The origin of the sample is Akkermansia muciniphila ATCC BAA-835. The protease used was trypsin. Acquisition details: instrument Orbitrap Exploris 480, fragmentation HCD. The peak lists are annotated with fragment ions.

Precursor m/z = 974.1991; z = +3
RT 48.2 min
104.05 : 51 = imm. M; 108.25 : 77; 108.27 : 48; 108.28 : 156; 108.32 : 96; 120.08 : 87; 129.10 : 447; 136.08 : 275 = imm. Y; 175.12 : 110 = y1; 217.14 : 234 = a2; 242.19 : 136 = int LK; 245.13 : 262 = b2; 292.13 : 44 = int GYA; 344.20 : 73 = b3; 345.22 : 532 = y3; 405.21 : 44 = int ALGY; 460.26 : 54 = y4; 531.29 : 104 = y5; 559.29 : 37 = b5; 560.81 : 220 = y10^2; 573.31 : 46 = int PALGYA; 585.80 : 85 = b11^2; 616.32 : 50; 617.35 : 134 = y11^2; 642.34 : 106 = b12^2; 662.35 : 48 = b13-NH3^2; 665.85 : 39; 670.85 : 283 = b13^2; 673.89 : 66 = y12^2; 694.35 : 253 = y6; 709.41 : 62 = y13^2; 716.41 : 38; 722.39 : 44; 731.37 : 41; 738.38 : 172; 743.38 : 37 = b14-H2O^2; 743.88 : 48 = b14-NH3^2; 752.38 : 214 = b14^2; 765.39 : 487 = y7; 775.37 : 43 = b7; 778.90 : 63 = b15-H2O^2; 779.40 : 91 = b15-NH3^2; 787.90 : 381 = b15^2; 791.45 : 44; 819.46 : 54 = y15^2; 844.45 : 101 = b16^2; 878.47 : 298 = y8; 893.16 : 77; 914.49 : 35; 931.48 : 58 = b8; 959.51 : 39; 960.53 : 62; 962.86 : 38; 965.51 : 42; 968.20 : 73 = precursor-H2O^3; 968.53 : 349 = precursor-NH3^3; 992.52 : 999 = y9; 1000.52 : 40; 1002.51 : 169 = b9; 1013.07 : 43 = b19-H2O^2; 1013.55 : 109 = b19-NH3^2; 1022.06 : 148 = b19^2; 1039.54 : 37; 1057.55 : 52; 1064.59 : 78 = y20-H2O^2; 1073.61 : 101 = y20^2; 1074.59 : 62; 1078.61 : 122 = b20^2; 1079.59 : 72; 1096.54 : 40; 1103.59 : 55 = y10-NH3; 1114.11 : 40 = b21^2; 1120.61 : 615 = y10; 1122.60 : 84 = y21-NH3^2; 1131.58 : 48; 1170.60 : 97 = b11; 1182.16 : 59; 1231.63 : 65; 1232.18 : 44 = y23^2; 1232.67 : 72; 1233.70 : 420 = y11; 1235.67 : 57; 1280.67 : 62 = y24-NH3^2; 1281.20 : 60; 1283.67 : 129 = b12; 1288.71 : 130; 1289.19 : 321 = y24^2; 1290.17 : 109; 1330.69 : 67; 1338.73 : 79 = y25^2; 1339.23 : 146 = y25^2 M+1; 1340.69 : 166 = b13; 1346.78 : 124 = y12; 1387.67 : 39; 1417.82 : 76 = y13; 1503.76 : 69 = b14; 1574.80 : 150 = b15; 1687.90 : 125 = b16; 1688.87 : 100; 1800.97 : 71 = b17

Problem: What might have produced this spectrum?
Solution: MLVNTTDRAPALGYAILKNLAYADGLR
Reliability: secure, 99%

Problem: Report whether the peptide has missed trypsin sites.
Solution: Uncut after R8 and K18; total 2.

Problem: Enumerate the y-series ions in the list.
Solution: y1, y3, y4, y5, y6, y7, y8, y9, y10, y11, y12, y13, y15, y20, y23, y24 and y25.

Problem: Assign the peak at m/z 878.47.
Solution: The peak at m/z 878.47 is assigned to y8, which represents the last 8 residues (LAYADGLR), charge 1+.

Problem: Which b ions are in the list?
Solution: b2, b3, b5, b7, b8, b9, b11, b12, b13, b14, b15, b16, b17, b19, b20 and b21.